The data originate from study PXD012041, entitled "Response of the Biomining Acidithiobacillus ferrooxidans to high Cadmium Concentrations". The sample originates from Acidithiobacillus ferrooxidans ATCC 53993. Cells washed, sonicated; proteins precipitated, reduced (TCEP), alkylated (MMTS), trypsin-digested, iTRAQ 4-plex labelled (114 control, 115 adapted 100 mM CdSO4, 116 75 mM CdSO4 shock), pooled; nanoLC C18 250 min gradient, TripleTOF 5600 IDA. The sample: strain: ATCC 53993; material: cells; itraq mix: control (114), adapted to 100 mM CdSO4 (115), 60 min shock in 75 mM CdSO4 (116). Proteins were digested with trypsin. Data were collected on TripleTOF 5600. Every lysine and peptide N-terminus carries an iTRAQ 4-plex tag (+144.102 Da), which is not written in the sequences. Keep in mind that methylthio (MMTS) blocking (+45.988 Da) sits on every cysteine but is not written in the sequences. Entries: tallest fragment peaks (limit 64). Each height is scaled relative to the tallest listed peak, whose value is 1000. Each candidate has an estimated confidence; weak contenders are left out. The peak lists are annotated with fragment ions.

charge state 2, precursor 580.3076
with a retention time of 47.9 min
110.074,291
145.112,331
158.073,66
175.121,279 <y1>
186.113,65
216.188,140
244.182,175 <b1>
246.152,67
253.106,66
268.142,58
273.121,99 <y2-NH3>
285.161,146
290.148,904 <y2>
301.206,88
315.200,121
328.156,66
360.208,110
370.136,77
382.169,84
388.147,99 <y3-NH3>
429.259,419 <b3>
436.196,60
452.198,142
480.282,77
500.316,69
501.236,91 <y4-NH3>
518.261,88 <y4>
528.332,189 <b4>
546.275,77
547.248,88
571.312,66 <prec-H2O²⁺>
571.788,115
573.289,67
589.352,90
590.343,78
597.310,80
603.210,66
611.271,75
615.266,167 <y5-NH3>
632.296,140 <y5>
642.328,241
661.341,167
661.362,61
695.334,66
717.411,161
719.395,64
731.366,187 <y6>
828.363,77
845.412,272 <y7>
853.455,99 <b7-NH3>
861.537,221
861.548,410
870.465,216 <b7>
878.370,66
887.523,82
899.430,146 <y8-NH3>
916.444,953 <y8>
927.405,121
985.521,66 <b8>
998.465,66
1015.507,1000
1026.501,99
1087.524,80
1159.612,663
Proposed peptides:
* VANVNLDDR (confidence 99%)
Modified residues: only the fixed ones
Bond coverage: 7 of 8
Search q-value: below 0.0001
Order not fixed by the main ion series: L6-D7